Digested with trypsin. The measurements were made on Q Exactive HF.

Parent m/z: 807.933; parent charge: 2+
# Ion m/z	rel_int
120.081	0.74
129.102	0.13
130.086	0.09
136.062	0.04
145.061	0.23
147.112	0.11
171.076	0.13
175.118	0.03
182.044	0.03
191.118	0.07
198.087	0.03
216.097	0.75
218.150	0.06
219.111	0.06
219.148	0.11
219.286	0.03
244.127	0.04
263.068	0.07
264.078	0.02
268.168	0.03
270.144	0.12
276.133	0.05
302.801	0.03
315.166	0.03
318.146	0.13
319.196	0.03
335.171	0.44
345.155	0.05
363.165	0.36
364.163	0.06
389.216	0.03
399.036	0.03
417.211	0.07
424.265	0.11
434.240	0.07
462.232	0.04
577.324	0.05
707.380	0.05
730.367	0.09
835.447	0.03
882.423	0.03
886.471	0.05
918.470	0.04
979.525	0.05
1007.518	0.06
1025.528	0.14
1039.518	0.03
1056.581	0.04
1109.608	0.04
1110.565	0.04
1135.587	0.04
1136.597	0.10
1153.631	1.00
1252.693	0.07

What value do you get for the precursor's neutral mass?
Subtract 1.00728 from the m/z and multiply the result by 2: 1613.851 Da.

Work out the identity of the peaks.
{"120.08": "imm F", "129.10": "y1-H2O", "130.09": "y1-NH3", "145.06": "b2", "147.11": "y1", "191.12": "int. AF-CO", "198.09": "b3-H2O", "216.10": "b3", "218.15": "y2", "219.11": "int. AF", "276.13": "int. GAF", "319.20": "y3", "335.17": "a4", "345.16": "b4-H2O", "363.17": "b4", "424.27": "int. PGIR", "434.24": "b9-H2O²⁺", "462.23": "b5", "577.32": "y11²⁺", "730.37": "y7", "886.47": "y8", "1056.58": "y10", "1136.60": "y11-NH3", "1153.63": "y11", "1252.69": "y12"}

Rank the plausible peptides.
1. SGAFVPGIRPGEQTAK [0.99]

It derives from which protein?
Protein translocase subunit SecY (secY, B4F1K4, Proteus mirabilis), residues 349 to 364.

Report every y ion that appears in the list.
y1, y2, y3, y7, y8, y10, y11 and y12.

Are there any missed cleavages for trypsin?
No missed sites.